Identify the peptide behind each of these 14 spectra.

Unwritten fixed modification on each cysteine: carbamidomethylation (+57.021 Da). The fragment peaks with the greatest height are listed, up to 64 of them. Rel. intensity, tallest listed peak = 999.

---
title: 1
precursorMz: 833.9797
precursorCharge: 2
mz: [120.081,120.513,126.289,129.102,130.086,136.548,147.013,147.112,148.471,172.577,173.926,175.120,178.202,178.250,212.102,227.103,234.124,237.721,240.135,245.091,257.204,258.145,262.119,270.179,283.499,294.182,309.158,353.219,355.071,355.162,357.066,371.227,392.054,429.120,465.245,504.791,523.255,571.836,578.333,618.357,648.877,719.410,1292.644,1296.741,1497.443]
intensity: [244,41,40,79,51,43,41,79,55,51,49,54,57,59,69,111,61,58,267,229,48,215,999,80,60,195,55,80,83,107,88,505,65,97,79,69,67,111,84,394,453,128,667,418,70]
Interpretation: EKLPGPGGVLTPGAVFK, probable, 90%
Labelled peaks: 147.112 y1; 294.182 y2; 618.357 y6; 719.410 y7; 571.836 y12^2; 1296.741 y14; 648.877 y14^2; 258.145 b2; 371.227 b3; 129.102 y1-18; 130.086 y1-17; 240.135 b2-18; 353.219 b3-18; 212.102 int GPG; 270.179 int GVL; 309.158 int PGPG; 465.245 int PGPGGV; 120.081 imm(F)

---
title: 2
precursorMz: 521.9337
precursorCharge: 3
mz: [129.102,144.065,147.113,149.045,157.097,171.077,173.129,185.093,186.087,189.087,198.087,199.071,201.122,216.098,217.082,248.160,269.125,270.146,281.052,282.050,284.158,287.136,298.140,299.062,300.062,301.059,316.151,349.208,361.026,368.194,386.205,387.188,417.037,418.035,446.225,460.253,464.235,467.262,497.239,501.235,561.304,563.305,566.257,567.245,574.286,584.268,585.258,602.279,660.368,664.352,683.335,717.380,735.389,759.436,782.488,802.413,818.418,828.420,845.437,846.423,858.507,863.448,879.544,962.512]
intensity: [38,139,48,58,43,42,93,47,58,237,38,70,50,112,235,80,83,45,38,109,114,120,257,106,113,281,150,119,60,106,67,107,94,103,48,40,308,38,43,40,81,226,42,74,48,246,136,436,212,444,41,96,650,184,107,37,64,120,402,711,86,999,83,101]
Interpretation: DTVANTVQATVDTTK, secure, 99%
Labelled peaks: 147.113 y1; 248.160 y2; 349.208 y3; 464.235 y4; 563.305 y5; 664.352 y6; 735.389 y7; 863.448 y8; 962.512 y9; 217.082 b2; 316.151 b3; 387.188 b4; 501.235 b5; 602.279 b6; 129.102 y1-18; 446.225 y4-18; 717.380 y7-18; 845.437 y8-18; 846.423 y8-17; 199.071 b2-18; 298.140 b3-18; 584.268 b6-18; 585.258 b6-17; 683.335 b7-18; 189.087 a2; 574.286 a6; 173.129 int TV-28; 186.087 int AN; 198.087 int NT-18; 201.122 int TV; 216.098 int NT; 269.125 int ANT-18; 287.136 int ANT; 386.205 int TVAN

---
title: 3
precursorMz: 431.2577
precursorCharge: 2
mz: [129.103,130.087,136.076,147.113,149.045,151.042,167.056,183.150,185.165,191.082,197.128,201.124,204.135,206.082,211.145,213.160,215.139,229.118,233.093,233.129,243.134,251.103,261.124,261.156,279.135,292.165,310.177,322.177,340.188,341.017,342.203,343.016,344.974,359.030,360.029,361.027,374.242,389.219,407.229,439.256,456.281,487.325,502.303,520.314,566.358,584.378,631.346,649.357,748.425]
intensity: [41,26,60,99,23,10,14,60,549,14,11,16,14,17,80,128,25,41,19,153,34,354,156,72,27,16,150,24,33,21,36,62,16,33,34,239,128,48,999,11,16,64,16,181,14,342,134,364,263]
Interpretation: LVELPYK, secure, 99%
Labelled peaks: 147.113 y1; 310.177 y2; 407.229 y3; 520.314 y4; 649.357 y5; 748.425 y6; 213.160 b2; 342.203 b3; 129.103 y1-18; 130.087 y1-17; 292.165 y2-18; 389.219 y3-18; 502.303 y4-18; 631.346 y5-18; 185.165 a2; 183.150 int LP-28; 201.124 int VE-28; 211.145 int LP; 215.139 int EL-28; 229.118 int VE; 233.129 int PY-28; 243.134 int EL; 261.124 int PY; 322.177 int ELP-18; 340.188 int ELP; 439.256 int VELP; 136.076 imm(Y)

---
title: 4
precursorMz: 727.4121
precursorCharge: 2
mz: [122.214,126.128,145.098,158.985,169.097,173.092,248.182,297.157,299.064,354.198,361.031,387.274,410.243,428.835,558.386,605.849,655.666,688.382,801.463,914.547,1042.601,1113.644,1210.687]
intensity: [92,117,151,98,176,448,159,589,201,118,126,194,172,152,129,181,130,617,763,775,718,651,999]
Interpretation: TAAPAQLLWDIVR, secure, 99%
Labelled peaks: 387.274 y3; 688.382 y5; 801.463 y6; 914.547 y7; 1042.601 y8; 1113.644 y9; 1210.687 y10; 605.849 y10^2; 173.092 b2; 145.098 a2; 169.097 int AP; 297.157 int PAQ; 410.243 int PAQL

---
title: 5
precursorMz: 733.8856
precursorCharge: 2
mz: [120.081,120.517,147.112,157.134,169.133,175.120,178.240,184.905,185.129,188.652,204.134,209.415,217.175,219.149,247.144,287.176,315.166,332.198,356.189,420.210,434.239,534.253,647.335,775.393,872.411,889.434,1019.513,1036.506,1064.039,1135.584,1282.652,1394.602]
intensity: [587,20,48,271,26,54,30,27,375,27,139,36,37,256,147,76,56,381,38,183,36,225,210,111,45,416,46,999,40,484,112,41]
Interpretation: ALFVFNQLNSEGK, secure, 99%
Labelled peaks: 147.112 y1; 204.134 y2; 420.210 y4; 534.253 y5; 647.335 y6; 775.393 y7; 889.434 y8; 1036.506 y9; 1135.584 y10; 1282.652 y11; 185.129 b2; 332.198 b3; 315.166 y3-18; 872.411 y8-17; 157.134 a2; 219.149 int FV-28; 247.144 int FV; 120.081 imm(F)

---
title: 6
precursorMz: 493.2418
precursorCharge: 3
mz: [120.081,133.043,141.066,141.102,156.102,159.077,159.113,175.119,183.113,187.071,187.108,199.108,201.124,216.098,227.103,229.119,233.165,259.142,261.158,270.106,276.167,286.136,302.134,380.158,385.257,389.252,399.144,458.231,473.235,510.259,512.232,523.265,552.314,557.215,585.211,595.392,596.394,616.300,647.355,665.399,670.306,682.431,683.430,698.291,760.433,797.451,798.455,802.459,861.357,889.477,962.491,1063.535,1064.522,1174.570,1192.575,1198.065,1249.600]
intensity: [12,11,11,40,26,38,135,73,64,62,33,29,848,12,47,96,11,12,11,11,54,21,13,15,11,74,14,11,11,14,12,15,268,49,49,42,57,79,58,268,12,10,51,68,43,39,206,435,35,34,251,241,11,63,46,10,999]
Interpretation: DLGETCHLYITR, secure, 99%
Labelled peaks: 175.119 y1; 276.167 y2; 389.252 y3; 552.314 y4; 665.399 y5; 802.459 y6; 962.491 y7; 1063.535 y8; 1192.575 y9; 1249.600 y10; 229.119 b2; 259.142 y2-17; 473.235 y7-17^2; 523.265 y8-18^2; 1174.570 y9-18; 616.300 y10-18^2; 201.124 a2; 159.077 int GE-28; 187.071 int GE; 399.144 int TCH; 512.232 int TCHL; 133.043 imm(C(cam))

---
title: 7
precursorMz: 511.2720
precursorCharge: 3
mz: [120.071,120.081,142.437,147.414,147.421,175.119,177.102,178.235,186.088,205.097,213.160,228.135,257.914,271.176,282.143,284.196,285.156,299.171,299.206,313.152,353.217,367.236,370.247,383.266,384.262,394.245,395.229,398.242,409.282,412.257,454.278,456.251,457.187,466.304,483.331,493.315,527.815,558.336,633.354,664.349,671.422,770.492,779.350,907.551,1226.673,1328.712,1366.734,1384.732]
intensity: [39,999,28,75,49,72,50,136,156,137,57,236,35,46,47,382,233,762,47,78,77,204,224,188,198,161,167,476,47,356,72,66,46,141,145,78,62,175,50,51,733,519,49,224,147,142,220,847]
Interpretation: FGTGDFHVINGVLR, secure, 99%
Labelled peaks: 175.119 y1; 558.336 y5; 671.422 y6; 770.492 y7; 907.551 y8; 454.278 y8^2; 527.815 y9^2; 1226.673 y11; 1384.732 y13; 205.097 b2; 271.176 y2-17; 370.247 y3-17; 1366.734 y13-18; 177.102 a2; 213.160 int VI; 228.135 int IN; 285.156 int ING; 120.081 imm(F)

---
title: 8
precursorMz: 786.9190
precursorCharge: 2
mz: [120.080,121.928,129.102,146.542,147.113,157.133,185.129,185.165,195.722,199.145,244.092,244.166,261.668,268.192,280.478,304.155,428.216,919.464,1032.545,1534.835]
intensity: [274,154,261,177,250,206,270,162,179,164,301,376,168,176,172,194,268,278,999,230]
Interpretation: ALDQILNSEITMPK, probable, 90%
Labelled peaks: 147.113 y1; 244.166 y2; 919.464 y8; 1032.545 y9; 185.129 b2; 428.216 b4; 129.102 y1-18; 157.133 a2; 244.092 int DQ

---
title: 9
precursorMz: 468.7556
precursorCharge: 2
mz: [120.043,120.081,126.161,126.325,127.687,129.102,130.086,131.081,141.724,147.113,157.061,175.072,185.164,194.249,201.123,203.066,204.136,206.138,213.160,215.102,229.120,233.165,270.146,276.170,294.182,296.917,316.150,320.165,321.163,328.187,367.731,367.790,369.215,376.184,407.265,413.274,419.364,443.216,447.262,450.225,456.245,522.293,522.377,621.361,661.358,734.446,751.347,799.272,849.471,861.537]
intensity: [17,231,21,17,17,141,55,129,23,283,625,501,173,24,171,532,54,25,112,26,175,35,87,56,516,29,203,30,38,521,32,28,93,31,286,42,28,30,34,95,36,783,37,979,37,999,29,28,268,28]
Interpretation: SDLVDLFK, secure, 99%
Labelled peaks: 147.113 y1; 294.182 y2; 407.265 y3; 522.293 y4; 621.361 y5; 734.446 y6; 849.471 y7; 203.066 b2; 316.150 b3; 129.102 y1-18; 130.086 y1-17; 276.170 y2-18; 175.072 a2; 185.164 int LV-28; 201.123 int DL-28; 213.160 int LV; 215.102 int VD; 229.120 int DL; 328.187 int DLV; 376.184 int DLF; 443.216 int DLVD; 120.081 imm(F)

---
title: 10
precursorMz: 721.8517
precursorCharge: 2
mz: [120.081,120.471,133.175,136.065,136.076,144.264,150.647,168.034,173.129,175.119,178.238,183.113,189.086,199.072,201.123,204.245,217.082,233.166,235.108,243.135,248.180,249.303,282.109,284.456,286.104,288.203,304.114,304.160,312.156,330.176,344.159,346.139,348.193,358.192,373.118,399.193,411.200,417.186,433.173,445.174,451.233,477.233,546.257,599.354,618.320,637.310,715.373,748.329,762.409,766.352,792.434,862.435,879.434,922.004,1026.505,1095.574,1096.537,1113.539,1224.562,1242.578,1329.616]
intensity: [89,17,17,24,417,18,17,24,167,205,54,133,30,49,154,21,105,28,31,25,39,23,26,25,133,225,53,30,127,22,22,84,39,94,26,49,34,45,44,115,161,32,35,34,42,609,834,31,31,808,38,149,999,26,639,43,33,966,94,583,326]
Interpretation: LSESFIEWFER, secure, 99%
Labelled peaks: 175.119 y1; 304.160 y2; 451.233 y3; 637.310 y4; 766.352 y5; 879.434 y6; 1026.505 y7; 1113.539 y8; 1242.578 y9; 1329.616 y10; 201.123 b2; 1224.562 y9-18; 183.113 b2-18; 312.156 b3-18; 399.193 b4-18; 546.257 b5-18; 173.129 a2; 189.086 int SE-28; 199.072 int SE-18; 217.082 int SE; 235.108 int SF; 243.135 int IE; 286.104 int SES-18; 304.114 int SES; 348.193 int SFI; 477.233 int ESFI; 120.081 imm(F)

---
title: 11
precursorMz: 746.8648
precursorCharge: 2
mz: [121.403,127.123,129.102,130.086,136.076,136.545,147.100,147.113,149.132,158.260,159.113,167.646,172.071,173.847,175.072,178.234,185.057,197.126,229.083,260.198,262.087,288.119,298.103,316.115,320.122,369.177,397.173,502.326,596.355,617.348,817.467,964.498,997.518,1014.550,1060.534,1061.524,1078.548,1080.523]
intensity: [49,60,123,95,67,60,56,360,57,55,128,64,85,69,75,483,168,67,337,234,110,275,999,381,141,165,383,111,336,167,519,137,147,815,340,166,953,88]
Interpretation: [Acetyl]-ADSVNM[Oxidation]SLDEIIK, secure, 99%
Labelled peaks: 147.113 y1; 260.198 y2; 502.326 y4; 617.348 y5; 817.467 y7; 964.498 y8; 1078.548 y9; 229.083 b2; 316.115 b3; 129.102 y1-18; 130.086 y1-17; 1014.550 y9-64; 1060.534 y9-18; 1061.524 y9-17; 298.103 b3-18; 397.173 b4-18; 288.119 a3; 262.087 int NM[Oxidation]

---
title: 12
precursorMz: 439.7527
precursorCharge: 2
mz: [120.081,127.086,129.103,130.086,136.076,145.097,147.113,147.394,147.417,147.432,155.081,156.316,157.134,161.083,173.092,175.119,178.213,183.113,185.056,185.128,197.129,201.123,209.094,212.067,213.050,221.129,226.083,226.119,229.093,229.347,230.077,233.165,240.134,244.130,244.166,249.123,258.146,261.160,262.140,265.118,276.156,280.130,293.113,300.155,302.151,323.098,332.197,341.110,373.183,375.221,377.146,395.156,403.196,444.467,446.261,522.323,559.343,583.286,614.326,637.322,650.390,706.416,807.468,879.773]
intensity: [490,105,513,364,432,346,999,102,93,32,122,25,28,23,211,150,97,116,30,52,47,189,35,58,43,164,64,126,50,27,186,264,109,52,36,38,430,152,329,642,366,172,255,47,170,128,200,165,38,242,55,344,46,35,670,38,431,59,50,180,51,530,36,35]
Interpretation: ATFIALDK, secure, 99%
Labelled peaks: 147.113 y1; 262.140 y2; 375.221 y3; 446.261 y4; 559.343 y5; 706.416 y6; 807.468 y7; 173.092 b2; 129.103 y1-18; 130.086 y1-17; 244.130 y2-18; 155.081 b2-18; 302.151 b3-18; 145.097 a2; 157.134 int IA-28; 185.128 int IA; 221.129 int TF-28; 233.165 int FI-28; 249.123 int TF; 261.160 int FI; 300.155 int ALD; 332.197 int FIA; 120.081 imm(F)

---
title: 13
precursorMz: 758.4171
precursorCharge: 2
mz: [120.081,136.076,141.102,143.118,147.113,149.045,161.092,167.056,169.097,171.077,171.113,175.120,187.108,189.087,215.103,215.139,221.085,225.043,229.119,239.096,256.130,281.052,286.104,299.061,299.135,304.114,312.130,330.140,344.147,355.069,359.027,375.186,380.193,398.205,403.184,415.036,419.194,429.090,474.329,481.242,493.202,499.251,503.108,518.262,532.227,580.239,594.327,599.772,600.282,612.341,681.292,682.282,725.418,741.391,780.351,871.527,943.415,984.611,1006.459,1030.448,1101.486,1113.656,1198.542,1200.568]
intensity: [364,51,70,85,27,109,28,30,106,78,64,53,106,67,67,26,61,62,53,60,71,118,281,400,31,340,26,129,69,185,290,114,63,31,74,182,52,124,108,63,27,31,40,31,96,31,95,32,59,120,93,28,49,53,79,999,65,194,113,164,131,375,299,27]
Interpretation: STDVELPNSVTLIK, secure, 99%
Labelled peaks: 147.113 y1; 474.329 y4; 871.527 y8; 984.611 y9; 1113.656 y10; 189.087 b2; 304.114 b3; 403.184 b4; 532.227 b5; 171.077 b2-18; 286.104 b3-18; 161.092 a2; 375.186 a4; 299.135 int PNS; 344.147 int DVE; 398.205 int PNSV; 499.251 int PNSVT; 612.341 int PNSVTL

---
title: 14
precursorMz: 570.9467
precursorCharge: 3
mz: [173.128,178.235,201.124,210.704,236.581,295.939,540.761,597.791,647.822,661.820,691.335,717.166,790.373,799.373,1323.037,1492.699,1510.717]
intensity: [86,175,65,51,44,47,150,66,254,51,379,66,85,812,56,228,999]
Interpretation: LSESTLSSQSSDASRR, probable, 90%
Labelled peaks: 691.335 y6; 540.761 y10^2; 647.822 y12^2; 1510.717 y14; 799.373 y15^2; 201.124 b2; 1492.699 y14-18; 790.373 y15-18^2; 173.128 a2

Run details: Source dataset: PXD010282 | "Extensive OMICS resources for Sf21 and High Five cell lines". Species in the dataset: Spodoptera frugiperda and Trichoplusia ni. Cleavage enzyme: trypsin. Processing: isotope clusters collapsed and converted to charge 1; other peaks left as measured.